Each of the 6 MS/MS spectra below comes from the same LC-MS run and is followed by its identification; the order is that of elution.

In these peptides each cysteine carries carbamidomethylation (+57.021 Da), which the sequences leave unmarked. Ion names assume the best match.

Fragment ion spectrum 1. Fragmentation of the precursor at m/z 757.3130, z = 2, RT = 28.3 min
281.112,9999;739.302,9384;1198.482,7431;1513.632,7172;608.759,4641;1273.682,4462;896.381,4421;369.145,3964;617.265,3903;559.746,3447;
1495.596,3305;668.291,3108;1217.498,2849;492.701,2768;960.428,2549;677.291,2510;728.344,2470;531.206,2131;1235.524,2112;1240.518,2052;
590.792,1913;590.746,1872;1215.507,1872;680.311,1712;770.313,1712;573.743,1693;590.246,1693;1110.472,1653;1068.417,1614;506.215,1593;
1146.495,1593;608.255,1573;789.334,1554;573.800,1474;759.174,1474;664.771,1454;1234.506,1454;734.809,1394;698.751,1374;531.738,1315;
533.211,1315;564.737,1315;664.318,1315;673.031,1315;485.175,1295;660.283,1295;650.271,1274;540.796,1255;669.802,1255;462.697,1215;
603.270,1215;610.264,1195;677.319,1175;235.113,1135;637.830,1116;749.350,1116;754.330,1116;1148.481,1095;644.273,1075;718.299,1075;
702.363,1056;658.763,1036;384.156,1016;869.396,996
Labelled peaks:
* 281.11 = y_2
* 531.21 = y_4
* 564.74 = b_10-H2O^2
* 573.74 = b_10^2
* 608.26 = b_11-H2O^2
* 617.27 = b_11^2
* 680.31 = b_6
* 896.38 = b_8
* 1068.42 = y_9
* 1146.50 = b_10
* 1215.51 = b_11-H2O
* 1240.52 = y_11
Likeliest peptide: WSTAPHDTSYSFD
Match confidence: firm, 99%
Modified residues: none | Backbone bonds with an ion: 7 of 12 | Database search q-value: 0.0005 | Measured neutral mass: 1512.611 Da

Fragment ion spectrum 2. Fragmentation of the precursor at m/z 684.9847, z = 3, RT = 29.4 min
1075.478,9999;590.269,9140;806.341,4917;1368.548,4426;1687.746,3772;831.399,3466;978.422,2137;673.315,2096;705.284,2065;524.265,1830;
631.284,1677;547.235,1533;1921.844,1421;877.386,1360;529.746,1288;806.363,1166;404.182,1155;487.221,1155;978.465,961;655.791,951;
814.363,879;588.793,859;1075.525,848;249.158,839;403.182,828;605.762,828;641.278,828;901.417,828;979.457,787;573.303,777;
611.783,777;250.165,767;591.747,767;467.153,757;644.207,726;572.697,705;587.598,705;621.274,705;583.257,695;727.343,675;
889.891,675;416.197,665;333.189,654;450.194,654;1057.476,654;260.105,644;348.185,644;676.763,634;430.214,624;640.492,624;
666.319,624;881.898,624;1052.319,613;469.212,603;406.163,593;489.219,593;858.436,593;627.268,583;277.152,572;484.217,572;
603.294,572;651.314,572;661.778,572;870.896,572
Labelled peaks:
* 249.16 = a_2
* 277.15 = b_2
* 333.19 = y_3
* 484.22 = int PQSNG
* 573.30 = b_5
* 590.27 = y_5
* 611.78 = y_11^2
* 631.28 = y_12-H2O^2
* 806.34 = y_7
* 814.36 = b_8-NH3
* 831.40 = b_8
* 877.39 = y_8
* 978.42 = y_9
* 978.47 = b_9
* 1057.48 = y_10-H2O
* 1075.48 = y_10
* 1075.53 = b_10
* 1687.75 = y_16-H2O
* 1921.84 = y_18-H2O
Likeliest peptide: LYAPQSNGFPTATDPCSAR
Match confidence: firm, 99%
Modified residues: only the fixed ones | Backbone bonds with an ion: 9 of 18 | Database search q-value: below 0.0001 | Measured neutral mass: 2051.932 Da

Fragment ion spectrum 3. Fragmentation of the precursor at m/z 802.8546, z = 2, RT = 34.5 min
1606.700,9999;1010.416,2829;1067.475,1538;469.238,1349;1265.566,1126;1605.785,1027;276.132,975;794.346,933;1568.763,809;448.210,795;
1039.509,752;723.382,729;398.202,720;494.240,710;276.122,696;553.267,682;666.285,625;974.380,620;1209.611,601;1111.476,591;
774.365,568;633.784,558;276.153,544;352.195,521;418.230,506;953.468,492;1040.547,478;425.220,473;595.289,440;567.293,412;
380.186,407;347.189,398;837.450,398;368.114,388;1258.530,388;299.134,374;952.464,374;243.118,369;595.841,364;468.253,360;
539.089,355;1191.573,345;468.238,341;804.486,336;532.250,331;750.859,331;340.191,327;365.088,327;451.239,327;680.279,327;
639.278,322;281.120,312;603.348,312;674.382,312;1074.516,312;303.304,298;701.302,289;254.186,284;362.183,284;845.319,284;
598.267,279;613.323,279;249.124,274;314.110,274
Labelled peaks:
* 276.13 = b_3
* 276.15 = y_2
* 347.19 = y_3
* 418.23 = y_4
* 494.24 = b_5
* 567.29 = a_6
* 595.29 = b_6
* 613.32 = y_7-H2O
* 794.35 = precursor-NH3^2
* 845.32 = b_8
* 974.38 = b_9
* 1010.42 = y_10
* 1111.48 = y_11
* 1258.53 = b_13
Likeliest peptide: GFAAFTPDEAAAAAEK + a potassium ion in place of a proton (+37.956 Da) (site open)
Match confidence: good, 90%
Measured neutral mass: 1603.695 Da

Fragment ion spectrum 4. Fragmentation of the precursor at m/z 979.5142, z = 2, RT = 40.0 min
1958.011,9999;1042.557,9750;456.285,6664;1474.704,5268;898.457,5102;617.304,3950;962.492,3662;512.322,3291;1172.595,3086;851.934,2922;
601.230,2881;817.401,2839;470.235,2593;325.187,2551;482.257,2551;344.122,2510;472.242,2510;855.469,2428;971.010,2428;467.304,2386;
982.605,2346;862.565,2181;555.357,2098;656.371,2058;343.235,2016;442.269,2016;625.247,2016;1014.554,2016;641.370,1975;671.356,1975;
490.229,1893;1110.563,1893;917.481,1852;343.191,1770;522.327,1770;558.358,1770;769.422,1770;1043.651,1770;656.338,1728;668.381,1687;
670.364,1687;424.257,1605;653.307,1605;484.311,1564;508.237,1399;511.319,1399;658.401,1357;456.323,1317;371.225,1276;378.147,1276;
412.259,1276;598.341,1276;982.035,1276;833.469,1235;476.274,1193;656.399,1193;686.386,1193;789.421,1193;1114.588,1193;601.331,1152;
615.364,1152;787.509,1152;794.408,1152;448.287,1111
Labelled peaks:
* 371.23 = b_4
* 484.31 = b_5
* 555.36 = b_6
* 558.36 = y_5
* 656.37 = y_6-NH3
* 668.38 = b_7-H2O
* 686.39 = b_7
* 769.42 = b_8-H2O
* 794.41 = y_16^2
* 898.46 = b_9-H2O
* 971.01 = precursor-NH3^2
* 1042.56 = y_11
* 1474.70 = y_15
* 1958.01 = precursor
Likeliest peptide: LVSAIAMTEPGAGSDLQGIK
Match confidence: good, 90%
Modified residues: none | Backbone bonds with an ion: 6 of 19 | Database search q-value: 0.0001 | Measured neutral mass: 1957.014 Da

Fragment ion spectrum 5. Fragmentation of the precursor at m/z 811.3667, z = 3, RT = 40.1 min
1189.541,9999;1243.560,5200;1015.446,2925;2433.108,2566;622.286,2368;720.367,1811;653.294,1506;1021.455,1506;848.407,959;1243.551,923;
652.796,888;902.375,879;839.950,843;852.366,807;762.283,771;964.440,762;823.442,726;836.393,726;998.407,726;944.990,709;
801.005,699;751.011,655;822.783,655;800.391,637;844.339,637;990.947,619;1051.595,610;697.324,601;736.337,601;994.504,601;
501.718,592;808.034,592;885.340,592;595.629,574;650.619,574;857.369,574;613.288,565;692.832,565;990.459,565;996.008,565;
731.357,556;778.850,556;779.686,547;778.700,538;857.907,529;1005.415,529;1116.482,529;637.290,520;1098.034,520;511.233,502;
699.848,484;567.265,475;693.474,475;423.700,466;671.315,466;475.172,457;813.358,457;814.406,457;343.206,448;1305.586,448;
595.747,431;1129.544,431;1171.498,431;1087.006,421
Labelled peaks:
* 511.23 = y_9^2
* 613.29 = b_11-H2O^2
* 622.29 = b_11^2
* 652.80 = y_12^2
* 697.32 = b_13-H2O^2
* 720.37 = y_6
* 885.34 = b_8-NH3
* 902.38 = b_8
* 964.44 = y_8
* 990.46 = b_19^2
* 998.41 = b_9-NH3
* 1015.45 = b_9
* 1021.46 = y_9
* 1087.01 = y_20^2
* 1189.54 = y_11
* 1243.56 = b_11
Likeliest peptide: QMGHYGPMIIDPAGEDPVAYDR
Match confidence: good, 90%
Modified residues: none | Backbone bonds with an ion: 9 of 21 | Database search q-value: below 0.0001 | Measured neutral mass: 2431.078 Da

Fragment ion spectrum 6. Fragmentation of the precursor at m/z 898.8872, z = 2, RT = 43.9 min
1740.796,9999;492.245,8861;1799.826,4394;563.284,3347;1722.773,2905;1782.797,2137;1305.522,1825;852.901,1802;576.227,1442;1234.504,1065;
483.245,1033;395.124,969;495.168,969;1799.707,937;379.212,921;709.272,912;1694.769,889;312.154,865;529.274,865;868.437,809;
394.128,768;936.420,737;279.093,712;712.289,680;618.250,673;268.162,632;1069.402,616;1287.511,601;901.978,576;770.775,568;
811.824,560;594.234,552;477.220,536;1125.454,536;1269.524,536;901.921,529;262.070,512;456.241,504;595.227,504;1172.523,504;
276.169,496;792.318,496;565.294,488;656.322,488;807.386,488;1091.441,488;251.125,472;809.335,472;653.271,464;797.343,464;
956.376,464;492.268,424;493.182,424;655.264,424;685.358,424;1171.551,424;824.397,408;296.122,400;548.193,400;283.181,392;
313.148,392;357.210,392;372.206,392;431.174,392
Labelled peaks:
* 279.09 = b_2
* 296.12 = y_2
* 394.13 = b_3
* 431.17 = int DDTV
* 492.25 = y_4
* 495.17 = b_4
* 563.28 = y_5
* 576.23 = b_5-H2O
* 594.23 = b_5
* 709.27 = b_6
* 792.32 = b_7-H2O
* 824.40 = y_7
* 1069.40 = b_9-H2O
* 1234.50 = b_10
* 1287.51 = b_11-H2O
* 1305.52 = b_11
Likeliest peptide: YDDTVDTYNFAPVNY
Match confidence: firm, 99%
Modified residues: none | Backbone bonds with an ion: 9 of 14 | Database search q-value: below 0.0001 | Measured neutral mass: 1795.760 Da

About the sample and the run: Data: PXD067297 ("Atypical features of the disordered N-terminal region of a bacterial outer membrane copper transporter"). Organism of origin: Caulobacter vibrioides NA1000. Recorded for this sample: strain: NA1000; medium: PYE. Proteolysis: trypsin. Tandem mass spectra were obtained on timsTOF Pro.